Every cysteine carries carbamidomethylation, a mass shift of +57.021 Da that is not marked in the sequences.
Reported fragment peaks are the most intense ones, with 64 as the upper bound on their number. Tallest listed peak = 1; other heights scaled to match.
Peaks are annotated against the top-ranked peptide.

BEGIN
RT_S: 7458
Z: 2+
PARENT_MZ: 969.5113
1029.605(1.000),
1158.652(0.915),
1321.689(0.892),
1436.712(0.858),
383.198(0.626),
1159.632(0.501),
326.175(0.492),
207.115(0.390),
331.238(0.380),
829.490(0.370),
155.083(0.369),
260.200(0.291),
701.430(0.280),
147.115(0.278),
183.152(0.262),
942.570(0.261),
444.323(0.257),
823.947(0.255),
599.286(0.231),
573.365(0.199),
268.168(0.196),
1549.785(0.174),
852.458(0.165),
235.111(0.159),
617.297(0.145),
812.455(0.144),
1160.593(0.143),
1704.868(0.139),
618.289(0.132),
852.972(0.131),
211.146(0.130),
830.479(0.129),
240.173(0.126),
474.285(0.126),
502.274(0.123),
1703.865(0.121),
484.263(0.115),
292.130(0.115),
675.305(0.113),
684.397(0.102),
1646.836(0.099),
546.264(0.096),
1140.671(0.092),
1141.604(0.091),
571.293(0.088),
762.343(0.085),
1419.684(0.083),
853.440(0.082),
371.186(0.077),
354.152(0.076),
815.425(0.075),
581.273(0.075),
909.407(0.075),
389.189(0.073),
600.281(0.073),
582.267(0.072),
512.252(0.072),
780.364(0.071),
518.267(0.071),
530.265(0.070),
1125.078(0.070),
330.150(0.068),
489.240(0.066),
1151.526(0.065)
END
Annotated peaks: y1 (147.115), y2 (260.200), y3 (331.238), y4 (444.323), y5 (573.365), y6 (701.430), y7 (829.490), y8 (942.570), y9 (1029.605), y10 (1158.652), y11 (1321.689), y14++ (823.947), y15++ (852.458), b2 (235.111), b3 (292.130), b4 (389.189), b5 (502.274), b6 (617.297), b7 (780.364), b8 (909.407), y6-NH3 (684.397), y7-NH3 (812.455), y10-NH3 (1141.604), y14-NH3++ (815.425), b5-H2O (484.263), b6-H2O (599.286), b7-H2O (762.343), a2 (207.115), internal-GP (155.083), internal-PL-CO (183.152), internal-PL (211.146), internal-GPL (268.168), internal-PLD (326.175), internal-GPLD (383.198), internal-PLDY (489.240)
Best candidate: SFGPLDYESLQQELALK
How sure: very strong, 99%
Mods: none
Molecular formula: C88H136N20O29
Calculated monoisotopic mass: 1936.9782 Da
Precursor mass error: +15.4 ppm
Neutral mass: 1937.008 Da
Stretches of unproven order: S1-F2

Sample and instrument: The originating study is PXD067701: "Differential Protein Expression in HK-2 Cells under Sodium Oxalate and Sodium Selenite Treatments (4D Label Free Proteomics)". The sample was sourced from Homo sapiens. Experimental condition: strain: HK-2; material: cells. Digestion was done with trypsin. Instrument = Q Exactive; fragmentation = HCD.